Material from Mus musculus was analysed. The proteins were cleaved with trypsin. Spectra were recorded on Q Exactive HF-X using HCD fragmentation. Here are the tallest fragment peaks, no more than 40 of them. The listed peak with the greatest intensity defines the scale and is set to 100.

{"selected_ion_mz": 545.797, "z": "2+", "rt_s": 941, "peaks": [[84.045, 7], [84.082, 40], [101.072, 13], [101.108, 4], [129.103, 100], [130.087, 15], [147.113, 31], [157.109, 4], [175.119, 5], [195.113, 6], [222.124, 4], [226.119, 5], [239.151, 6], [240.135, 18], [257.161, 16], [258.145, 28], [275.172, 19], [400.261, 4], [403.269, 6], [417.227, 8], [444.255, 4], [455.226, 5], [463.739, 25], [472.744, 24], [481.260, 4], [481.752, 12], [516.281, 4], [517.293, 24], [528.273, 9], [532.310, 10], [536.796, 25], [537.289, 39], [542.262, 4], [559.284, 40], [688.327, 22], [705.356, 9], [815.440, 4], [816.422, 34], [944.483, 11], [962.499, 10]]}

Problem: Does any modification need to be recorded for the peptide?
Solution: None to report.

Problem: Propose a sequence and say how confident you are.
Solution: RSSLDEKQK
Chance of being right: 0.99

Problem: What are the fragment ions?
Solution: y1 at 147.11; y2 at 275.17; y3 at 403.27; y4 at 532.31; b4 at 444.26; b5 at 559.28; b6 at 688.33; b7 at 816.42; b8 at 944.48; b8^2+ at 472.74; y1-H2O at 129.10; y1-NH3 at 130.09; y2-H2O at 257.16; y2-NH3 at 258.15; b5-NH3 at 542.26; b8-H2O^2+ at 463.74; p-H2O^2+ at 536.80; p-NH3^2+ at 537.29; Imm-E-H2O at 84.05; Imm-K-NH3 at 84.08; Imm-Q at 101.07; Imm-K at 101.11